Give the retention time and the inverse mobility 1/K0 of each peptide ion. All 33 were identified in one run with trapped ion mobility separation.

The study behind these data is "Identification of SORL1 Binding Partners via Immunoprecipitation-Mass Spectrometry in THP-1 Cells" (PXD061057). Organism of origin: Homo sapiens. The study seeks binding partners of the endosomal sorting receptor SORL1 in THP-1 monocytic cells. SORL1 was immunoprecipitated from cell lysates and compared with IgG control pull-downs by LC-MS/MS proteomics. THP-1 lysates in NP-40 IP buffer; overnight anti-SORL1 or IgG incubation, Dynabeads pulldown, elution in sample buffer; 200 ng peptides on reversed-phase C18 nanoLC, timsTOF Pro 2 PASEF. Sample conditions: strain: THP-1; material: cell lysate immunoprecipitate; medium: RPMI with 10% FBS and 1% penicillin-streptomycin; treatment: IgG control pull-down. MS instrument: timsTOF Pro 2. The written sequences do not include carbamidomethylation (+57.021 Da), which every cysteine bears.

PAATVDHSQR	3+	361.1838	2.4	0.714
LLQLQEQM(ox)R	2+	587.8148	15.2	0.885
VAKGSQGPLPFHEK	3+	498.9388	11.3	0.773
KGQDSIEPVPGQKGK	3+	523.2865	7.2	0.789
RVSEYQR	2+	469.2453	1.0	0.803
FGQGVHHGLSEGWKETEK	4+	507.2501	11.9	0.831
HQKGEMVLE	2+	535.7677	9.4	0.878
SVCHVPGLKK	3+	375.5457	7.9	0.680
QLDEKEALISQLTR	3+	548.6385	24.9	0.837
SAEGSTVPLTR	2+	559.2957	11.3	0.869
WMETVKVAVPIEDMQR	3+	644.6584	29.5	0.814
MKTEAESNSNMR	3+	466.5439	5.9	0.748
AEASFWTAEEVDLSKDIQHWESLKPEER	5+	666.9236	39.4	0.901
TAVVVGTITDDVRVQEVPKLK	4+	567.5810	26.3	0.866
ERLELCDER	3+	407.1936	11.1	0.720
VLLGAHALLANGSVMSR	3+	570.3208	26.4	0.820
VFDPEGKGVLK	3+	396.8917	15.6	0.737
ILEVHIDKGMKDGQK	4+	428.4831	13.2	0.754
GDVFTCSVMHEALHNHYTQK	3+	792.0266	21.7	0.981
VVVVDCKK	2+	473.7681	6.7	0.824
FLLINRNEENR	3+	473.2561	17.3	0.777
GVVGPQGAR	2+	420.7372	7.2	0.741
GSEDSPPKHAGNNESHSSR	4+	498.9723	0.1	0.805
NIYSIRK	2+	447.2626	8.8	0.783
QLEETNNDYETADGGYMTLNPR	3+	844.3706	23.2	1.067
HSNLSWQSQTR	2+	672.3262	9.3	0.935
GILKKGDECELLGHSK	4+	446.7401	13.2	0.759
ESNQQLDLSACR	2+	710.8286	13.1	0.954
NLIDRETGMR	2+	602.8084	12.9	0.900
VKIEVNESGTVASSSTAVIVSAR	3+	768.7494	23.3	1.062
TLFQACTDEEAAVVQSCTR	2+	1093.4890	24.8	1.206
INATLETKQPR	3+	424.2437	9.5	0.777
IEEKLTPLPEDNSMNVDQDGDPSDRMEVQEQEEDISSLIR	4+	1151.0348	33.2	1.014